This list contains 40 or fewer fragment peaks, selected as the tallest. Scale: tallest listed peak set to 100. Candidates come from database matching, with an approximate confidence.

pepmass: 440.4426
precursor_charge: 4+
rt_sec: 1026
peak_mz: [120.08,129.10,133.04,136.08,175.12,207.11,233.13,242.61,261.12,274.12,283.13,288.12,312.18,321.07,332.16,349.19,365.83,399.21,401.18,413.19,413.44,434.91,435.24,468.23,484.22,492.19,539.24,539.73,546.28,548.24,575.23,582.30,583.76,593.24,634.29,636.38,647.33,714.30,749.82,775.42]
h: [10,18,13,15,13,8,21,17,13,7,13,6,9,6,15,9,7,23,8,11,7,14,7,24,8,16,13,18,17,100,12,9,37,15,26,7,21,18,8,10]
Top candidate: PYAC[Carbamidomethyl]TAC[Carbamidomethyl]C[Carbamidomethyl]KTFSHR (99%)
Formula: C73H111N23O22S3
Calculated monoisotopic mass: 1757.7436 Da
Matched intensity: 76%
Bond coverage: 12 of 13
Neutral mass: 1757.741 Da
Annotated peaks: 175.12 is y1 | 312.18 is y2 | 399.21 is y3 | 546.28 is y4 | 647.33 is y5 | 775.42 is y6 | 468.23 is y7²⁺ | 548.24 is y8²⁺ | 365.83 is y8³⁺ | 583.76 is y9²⁺ | 634.29 is y10²⁺ | 714.30 is y11²⁺ | 749.82 is y12²⁺ | 261.12 is b2 | 332.16 is b3 | 492.19 is b4 | 593.24 is b5 | 539.24 is y8-H2O²⁺ | 539.73 is y8-NH3²⁺ | 575.23 is b5-H2O | 233.13 is a2 | 321.07 is internal C[Carbamidomethyl]C[Carbamidomethyl] | 120.08 is imm. F | 133.04 is imm. C(cam) | 136.08 is imm. Y

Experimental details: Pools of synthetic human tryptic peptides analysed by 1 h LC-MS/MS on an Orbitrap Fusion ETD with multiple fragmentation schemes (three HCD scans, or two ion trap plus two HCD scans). Sample conditions: run type: standard. Fragmented using HCD. These are synthetic peptides, not a digest.